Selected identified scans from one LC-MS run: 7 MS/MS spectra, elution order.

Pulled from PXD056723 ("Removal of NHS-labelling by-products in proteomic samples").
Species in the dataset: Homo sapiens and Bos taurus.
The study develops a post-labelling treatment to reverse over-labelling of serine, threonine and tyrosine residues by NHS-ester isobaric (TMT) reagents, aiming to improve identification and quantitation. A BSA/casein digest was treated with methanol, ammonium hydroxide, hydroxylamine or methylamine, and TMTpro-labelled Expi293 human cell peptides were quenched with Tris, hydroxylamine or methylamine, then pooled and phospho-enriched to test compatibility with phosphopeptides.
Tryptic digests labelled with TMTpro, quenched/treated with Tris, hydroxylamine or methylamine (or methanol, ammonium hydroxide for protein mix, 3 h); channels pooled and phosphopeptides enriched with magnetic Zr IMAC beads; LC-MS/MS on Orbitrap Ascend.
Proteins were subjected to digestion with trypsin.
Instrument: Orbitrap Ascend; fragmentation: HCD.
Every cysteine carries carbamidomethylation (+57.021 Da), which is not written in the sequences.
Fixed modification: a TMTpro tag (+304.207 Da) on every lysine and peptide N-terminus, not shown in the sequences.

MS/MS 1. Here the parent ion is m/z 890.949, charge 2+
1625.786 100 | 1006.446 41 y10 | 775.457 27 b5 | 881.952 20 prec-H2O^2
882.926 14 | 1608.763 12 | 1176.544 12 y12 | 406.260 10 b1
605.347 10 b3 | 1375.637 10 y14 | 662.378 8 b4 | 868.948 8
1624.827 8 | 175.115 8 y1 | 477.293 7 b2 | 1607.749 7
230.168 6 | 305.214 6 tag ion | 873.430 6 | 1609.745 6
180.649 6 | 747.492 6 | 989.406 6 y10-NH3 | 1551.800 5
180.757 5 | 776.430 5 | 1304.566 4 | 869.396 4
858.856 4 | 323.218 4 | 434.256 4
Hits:
1) TAQGLPGTSNSNSSR (confidence 90%)

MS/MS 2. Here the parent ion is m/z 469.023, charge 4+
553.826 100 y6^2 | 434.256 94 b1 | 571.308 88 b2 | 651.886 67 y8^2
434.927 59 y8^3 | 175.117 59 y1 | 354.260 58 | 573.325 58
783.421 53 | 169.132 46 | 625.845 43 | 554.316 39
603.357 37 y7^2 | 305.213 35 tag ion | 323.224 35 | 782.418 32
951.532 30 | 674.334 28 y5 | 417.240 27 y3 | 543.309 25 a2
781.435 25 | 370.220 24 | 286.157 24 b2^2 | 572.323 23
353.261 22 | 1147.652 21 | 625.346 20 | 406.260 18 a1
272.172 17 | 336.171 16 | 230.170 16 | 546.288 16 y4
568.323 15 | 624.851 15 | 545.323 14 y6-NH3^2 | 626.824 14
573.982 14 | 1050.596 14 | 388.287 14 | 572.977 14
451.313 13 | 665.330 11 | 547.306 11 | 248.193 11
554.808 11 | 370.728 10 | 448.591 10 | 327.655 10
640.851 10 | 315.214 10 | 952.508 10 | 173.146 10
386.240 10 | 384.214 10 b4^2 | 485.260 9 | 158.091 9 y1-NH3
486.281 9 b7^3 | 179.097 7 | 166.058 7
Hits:
1) EHPVKQELER (confidence 99%)

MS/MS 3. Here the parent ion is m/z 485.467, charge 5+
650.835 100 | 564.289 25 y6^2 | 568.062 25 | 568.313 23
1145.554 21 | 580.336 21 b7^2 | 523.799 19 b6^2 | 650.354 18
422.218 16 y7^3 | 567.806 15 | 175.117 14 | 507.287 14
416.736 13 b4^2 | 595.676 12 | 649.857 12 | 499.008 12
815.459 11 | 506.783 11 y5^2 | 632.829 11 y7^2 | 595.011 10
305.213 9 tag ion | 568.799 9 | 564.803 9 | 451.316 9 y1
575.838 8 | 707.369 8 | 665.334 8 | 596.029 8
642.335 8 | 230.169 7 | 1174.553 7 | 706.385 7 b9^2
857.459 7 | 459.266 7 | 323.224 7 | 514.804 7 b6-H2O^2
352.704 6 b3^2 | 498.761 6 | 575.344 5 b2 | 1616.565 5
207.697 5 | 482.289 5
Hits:
1) RNEQLTLHDERFEK (confidence 90%)

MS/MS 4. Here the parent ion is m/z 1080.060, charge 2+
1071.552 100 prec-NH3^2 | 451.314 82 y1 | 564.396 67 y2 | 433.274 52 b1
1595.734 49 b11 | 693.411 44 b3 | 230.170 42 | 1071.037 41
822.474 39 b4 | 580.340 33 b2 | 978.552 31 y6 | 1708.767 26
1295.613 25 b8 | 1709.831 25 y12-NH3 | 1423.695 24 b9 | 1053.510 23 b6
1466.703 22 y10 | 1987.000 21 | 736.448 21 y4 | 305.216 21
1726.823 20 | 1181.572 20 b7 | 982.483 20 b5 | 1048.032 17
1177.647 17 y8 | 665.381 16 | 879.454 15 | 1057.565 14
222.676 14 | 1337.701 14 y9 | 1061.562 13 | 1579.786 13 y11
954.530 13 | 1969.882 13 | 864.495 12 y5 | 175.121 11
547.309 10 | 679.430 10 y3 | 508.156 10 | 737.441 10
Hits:
1) QFLECAQNQGDIK (confidence 99%)

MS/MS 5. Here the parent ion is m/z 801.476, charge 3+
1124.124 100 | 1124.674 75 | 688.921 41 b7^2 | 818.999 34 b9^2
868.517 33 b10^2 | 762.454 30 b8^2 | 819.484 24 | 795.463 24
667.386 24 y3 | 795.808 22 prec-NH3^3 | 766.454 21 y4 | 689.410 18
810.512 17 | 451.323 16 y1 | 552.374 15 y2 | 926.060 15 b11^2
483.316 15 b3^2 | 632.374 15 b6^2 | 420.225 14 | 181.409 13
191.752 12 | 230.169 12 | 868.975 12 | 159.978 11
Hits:
1) DLKPSNIFLVDTK (confidence 99%)

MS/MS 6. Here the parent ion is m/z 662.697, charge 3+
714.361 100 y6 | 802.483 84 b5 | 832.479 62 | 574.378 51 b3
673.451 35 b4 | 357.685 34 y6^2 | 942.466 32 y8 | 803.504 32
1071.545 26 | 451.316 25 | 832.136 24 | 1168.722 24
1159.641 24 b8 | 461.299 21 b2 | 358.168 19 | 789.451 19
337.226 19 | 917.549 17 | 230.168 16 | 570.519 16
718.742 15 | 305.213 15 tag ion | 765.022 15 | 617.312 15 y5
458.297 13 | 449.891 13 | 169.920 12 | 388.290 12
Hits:
1) GVLVEIEDLPASHFR (confidence 99%)

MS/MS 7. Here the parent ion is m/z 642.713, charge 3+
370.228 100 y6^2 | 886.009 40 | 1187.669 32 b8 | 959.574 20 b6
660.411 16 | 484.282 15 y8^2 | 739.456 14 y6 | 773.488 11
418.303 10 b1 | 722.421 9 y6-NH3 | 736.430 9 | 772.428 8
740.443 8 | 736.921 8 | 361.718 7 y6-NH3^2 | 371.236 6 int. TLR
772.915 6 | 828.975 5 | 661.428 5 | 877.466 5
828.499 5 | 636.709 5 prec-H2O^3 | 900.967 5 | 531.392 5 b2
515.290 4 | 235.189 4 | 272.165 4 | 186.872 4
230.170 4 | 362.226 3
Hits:
1) LLELADIDPTLRPR (confidence 90%)